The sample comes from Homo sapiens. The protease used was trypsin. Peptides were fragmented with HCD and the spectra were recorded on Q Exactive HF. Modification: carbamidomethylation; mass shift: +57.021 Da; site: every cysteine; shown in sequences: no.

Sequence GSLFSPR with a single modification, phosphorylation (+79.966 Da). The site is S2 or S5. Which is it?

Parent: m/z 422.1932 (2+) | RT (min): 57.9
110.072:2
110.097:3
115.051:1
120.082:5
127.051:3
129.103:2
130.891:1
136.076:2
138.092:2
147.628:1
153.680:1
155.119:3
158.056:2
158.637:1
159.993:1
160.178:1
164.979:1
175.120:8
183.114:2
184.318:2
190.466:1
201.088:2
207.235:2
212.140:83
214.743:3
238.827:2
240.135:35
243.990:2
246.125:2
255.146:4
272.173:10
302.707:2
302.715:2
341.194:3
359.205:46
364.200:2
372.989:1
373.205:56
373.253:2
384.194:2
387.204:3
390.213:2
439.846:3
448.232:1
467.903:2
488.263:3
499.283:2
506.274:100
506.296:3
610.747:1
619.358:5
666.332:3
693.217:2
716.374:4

What is seen for y3 at 359.205, y4 at 506.274 and y5 at 619.358 fits S2 and does not fit S5. GS[+79.9663]LFSPR, with S2 as the site.

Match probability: 99%
Peak assignments:
| m/z | ion |
|---|---|
| 120.082 | immonium F |
| 127.051 | b2-H3PO4 |
| 175.120 | y1 |
| 240.135 | b3-H3PO4 |
| 255.146 | y2-NH3 |
| 272.173 | y2 |
| 341.194 | y3-H2O |
| 359.205 | y3 |
| 373.205 | prec-H3PO4++ |
| 387.204 | b4-H3PO4 |
| 488.263 | y4-H2O |
| 506.274 | y4 |
| 619.358 | y5 |